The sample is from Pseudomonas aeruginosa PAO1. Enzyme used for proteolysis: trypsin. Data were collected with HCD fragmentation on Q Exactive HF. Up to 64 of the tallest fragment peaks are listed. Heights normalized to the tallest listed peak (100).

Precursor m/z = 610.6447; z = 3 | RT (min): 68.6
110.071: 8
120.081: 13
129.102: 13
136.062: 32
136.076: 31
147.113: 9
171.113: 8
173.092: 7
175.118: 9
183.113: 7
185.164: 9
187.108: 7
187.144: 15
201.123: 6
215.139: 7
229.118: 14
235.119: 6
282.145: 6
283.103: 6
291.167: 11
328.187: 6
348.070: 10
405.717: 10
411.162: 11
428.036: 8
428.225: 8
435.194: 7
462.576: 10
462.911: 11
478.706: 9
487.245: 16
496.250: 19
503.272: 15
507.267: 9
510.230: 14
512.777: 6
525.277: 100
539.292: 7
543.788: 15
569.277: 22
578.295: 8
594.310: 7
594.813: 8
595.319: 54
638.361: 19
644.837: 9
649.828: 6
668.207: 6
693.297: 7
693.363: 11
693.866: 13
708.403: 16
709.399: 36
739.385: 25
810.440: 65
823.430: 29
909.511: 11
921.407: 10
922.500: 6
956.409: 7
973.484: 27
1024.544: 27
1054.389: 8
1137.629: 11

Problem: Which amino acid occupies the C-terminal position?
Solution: The residue is lysine (K).

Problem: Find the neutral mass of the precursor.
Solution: 1828.912 Da, where the mass equals 3 times (m/z − 1.00728).

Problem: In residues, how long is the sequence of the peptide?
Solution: The peptide has 17 residues.

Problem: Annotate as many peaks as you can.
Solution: [(147.113, "y1"), (291.167, "y3"), (428.225, "y4"), (525.277, "y5"), (638.361, "y6"), (709.399, "y7"), (810.440, "y8"), (909.511, "y9"), (1024.544, "y10"), (512.777, "y10 2+"), (1137.629, "y11"), (693.297, "b6"), (921.407, "b8"), (129.102, "y1-H2O"), (187.108, "y2-NH3"), (507.267, "y5-H2O"), (183.113, "b2-H3PO4"), (496.250, "b5-H3PO4"), (595.319, "b6-H3PO4"), (708.403, "b7-H3PO4"), (823.430, "b8-H3PO4"), (922.500, "b9-H3PO4"), (173.092, "int. TA"), (201.123, "int. VT"), (229.118, "int. ID"), (235.119, "int. PH"), (328.187, "int. VID"), (110.071, "imm. H")]

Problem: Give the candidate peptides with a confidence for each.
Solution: LS(+79.97)NAQVIDVTAIPHSGK, confident

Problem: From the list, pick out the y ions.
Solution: y1, y3, y4, y5, y6, y7, y8, y9, y10 and y11.

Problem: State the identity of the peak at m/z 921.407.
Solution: For m/z 921.407, the assignment is b8: the first 8 residues (LSNAQVID), charge 1+.